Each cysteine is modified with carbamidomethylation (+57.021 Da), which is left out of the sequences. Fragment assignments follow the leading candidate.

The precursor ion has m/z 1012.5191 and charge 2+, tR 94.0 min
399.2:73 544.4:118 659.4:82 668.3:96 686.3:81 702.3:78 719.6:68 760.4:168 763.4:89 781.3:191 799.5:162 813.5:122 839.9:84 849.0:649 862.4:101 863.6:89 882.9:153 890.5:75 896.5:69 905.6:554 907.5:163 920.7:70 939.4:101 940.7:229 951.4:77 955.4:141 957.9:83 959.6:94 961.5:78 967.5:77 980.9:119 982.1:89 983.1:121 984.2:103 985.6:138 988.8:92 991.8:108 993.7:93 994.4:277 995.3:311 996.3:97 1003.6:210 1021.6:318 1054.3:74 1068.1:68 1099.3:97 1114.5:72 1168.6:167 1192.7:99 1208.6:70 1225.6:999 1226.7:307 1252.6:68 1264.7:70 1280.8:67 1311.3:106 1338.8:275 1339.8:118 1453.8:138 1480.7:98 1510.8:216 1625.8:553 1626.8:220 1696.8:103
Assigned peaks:
544.4  y5
659.4  y6 +D
760.4  y7 +T
907.5  y8 +F
1021.6  y9 +N
1168.6  y10 +F
1225.6  y11 +G
1338.8  y12 +I
1453.8  y13 +D
1510.8  y14 +G
1625.8  y15 +N[Deamidated]
813.5  y15^2+
1696.8  y16 +A
849.0  y16^2+
905.6  y17^2+ +I
399.2  b4
686.3  b7 +N[Deamidated]GD
799.5  b8 +I
1264.7  b12
1480.7  b14 +TD
890.5  y8-NH3
1208.6  y11-NH3
896.5  y17-H2O^2+
668.3  b7-H2O
781.3  b8-H2O
985.6  b10-H2O
1226.7  y11 iso1
1339.8  y12 iso1
1626.8  y15 iso1
Best hit: ITIAN[Deamidated]GDIGFNFTDGNLIK
ID confidence: high, 99%
Formula: C91H142N22O30
Monoisotopic mass: 2023.0262 Da
Precursor error: -1.3 ppm
Cleavages seen: 13 of 18
Residues whose order the peaks leave open: I1-T2, G15-K19

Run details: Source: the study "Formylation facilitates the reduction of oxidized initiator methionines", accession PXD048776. In terms of species, the sample is from Escherichia coli. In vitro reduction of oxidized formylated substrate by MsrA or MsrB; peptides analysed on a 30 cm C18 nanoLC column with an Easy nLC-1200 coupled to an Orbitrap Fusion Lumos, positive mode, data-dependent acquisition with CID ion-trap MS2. Recorded for this sample: method: C18 nanoLC, Orbitrap Fusion Lumos, positive mode, DDA CID. Proteins were cut into peptides with trypsin. Spectra were acquired by CID fragmentation. Fragments were measured at unit resolution, so match them within 0.5 m/z.